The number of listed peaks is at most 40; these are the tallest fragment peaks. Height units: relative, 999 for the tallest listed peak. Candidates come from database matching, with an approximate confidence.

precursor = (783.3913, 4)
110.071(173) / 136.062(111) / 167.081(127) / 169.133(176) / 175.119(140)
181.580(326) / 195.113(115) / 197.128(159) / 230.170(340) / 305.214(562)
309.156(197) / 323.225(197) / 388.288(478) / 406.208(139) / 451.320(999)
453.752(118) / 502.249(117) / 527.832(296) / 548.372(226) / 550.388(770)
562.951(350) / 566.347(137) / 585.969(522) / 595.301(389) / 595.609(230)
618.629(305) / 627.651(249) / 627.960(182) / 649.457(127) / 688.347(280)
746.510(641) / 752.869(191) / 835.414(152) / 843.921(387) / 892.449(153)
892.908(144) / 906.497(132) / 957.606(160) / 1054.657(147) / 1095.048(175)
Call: [TMTpro]-AGTRTDS[Phospho]REDEIS[Phospho]PPPPNPVVK[TMTpro]
Assignment confidence: probable, 90%
Formula: C116[13C]14H216N32[15N]4O48P2
Monoisotopic mass: 3129.5394 Da
Precursor error: -1.1 ppm
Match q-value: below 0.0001
Source protein: cAMP-dependent protein kinase type I-alpha regulatory subunit (PRKAR1A, P10644)
Residues: 71-92
Taxon: Homo sapiens
Observed mass: 3129.536 Da
Interpreted peaks:
110.071(173) n/a / 136.062(111) n/a / 167.081(127) n/a / 169.133(176) n/a / 175.119(140) n/a
181.580(326) n/a / 195.113(115) n/a / 197.128(159) n/a / 230.170(340) n/a / 305.214(562) whole tag
309.156(197) internal PPN / 323.225(197) n/a / 388.288(478) n/a / 406.208(139) internal PPPN / 451.320(999) y1+
453.752(118) b6++ / 502.249(117) n/a / 527.832(296) y7++ / 548.372(226) n/a / 550.388(770) y2+
562.951(350) n/a / 566.347(137) n/a / 585.969(522) n/a / 595.301(389) n/a / 595.609(230) n/a
618.629(305) n/a / 627.651(249) n/a / 627.960(182) n/a / 649.457(127) y3+ / 688.347(280) b10-H3PO4++
746.510(641) y4+ / 752.869(191) b11-H3PO4++ / 835.414(152) n/a / 843.921(387) n/a / 892.449(153) n/a
892.908(144) b13-H3PO4++ / 906.497(132) b6+ / 957.606(160) y6+ / 1054.657(147) y7+ / 1095.048(175) n/a

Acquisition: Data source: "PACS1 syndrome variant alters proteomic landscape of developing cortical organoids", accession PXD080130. Source organism: Homo sapiens. Experimental condition: material: cortical organoids. The enzyme used for digestion was trypsin. Mass spectrometer: Orbitrap Fusion Lumos. Fragmentation method: HCD.